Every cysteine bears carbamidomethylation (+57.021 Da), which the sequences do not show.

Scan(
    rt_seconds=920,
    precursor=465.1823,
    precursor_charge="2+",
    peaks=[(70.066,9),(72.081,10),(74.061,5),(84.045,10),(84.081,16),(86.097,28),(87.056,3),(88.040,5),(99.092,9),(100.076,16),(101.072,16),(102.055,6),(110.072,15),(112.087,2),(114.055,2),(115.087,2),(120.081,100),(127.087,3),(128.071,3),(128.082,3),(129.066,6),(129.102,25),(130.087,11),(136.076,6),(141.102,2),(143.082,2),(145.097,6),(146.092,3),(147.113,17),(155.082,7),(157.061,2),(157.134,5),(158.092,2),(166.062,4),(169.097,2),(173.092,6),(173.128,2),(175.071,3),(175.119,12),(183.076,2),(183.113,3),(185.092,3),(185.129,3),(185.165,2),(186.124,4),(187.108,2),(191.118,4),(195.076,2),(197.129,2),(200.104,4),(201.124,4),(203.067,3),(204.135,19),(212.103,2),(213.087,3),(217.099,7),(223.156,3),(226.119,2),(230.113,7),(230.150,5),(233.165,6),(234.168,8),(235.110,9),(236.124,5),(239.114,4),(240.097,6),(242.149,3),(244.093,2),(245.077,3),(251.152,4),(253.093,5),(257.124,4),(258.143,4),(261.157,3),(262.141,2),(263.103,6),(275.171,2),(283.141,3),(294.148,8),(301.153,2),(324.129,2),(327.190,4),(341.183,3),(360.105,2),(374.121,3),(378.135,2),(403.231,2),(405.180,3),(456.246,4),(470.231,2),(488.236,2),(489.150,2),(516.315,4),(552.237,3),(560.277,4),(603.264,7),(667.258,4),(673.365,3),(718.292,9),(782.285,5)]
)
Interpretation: FDDEEM[Oxidation]K (95%)
Modifications: oxidation on M6; Theoretical neutral mass: 928.3484 Da; Matched intensity: 41%; Cleavages seen: 5 of 6; From protein: 60S ribosomal export protein NMD3 (CELE_T25G3.3, Q22792); Protein's organism: Caenorhabditis elegans; Precursor neutral mass: 928.350 Da
Matched peaks: 84.045 -> immonium E-18 | 84.081 -> immonium K-17 | 88.040 -> immonium D | 102.055 -> immonium E | 120.081 -> immonium F | 129.102 -> y1-18 | 130.087 -> y1-17 | 147.113 -> y1 | 230.150 -> y2-64 | 235.110 -> a2 | 263.103 -> b2 | 294.148 -> y2 | 360.105 -> int. DDE | 374.121 -> int. DEE | 378.135 -> b3 | 405.180 -> y3-18 | 488.236 -> y4-64 | 489.150 -> int. DDEE | 552.237 -> y4 | 603.264 -> y5-64 | 667.258 -> y5 | 718.292 -> y6-64 | 782.285 -> y6

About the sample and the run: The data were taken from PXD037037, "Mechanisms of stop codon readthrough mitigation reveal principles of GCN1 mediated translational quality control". The study covers Caenorhabditis elegans and Homo sapiens. Digestion protease: trypsin. The mass spectrometer used was Q Exactive HF, with HCD as the fragmentation method.